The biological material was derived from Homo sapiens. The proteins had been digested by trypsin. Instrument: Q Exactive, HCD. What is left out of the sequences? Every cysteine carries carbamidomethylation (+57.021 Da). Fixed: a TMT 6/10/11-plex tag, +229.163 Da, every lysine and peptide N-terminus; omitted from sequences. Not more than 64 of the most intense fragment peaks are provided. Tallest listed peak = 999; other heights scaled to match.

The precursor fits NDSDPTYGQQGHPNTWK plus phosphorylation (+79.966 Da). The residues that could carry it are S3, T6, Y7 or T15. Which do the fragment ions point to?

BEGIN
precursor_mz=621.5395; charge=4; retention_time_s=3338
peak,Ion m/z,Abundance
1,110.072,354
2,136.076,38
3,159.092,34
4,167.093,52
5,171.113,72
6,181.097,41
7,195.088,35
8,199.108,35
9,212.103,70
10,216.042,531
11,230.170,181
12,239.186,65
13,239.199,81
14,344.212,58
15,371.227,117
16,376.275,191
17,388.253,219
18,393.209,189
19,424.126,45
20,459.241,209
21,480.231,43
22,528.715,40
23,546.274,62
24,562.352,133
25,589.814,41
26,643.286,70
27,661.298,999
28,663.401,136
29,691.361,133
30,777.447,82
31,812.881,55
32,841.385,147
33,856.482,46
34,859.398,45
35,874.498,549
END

Y7 carries the modification: NDSDPTY(ph)GQQGHPNTWK. The evidence from y11++ at 812.881 and b6 at 859.398 fits Y7 and not T6. Agreement with b3 at 546.274, b4 at 661.298 and y11++ at 812.881 is found for Y7 but not for S3. Modification at Y7 explains y3 at 663.401, y10++ at 691.361 and y5 at 874.498; modification at T15 does not.

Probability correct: 95%
Ions assigned:
110.072  imm H
136.076  imm Y
159.092  imm W
167.093  int GH-CO
171.113  int PT-CO
181.097  int PT-H2O
195.088  int GH
199.108  int PT
212.103  int PN
216.042  imm Y(ph)
230.170  tag ion
344.212  b1
376.275  y1
459.241  b2
546.274  b3
562.352  y2
589.814  y8-H2O++
643.286  b4-H2O
661.298  b4
663.401  y3
691.361  y10++
777.447  y4
812.881  y11++
841.385  b6-H2O
856.482  y5-H2O
859.398  b6
874.498  y5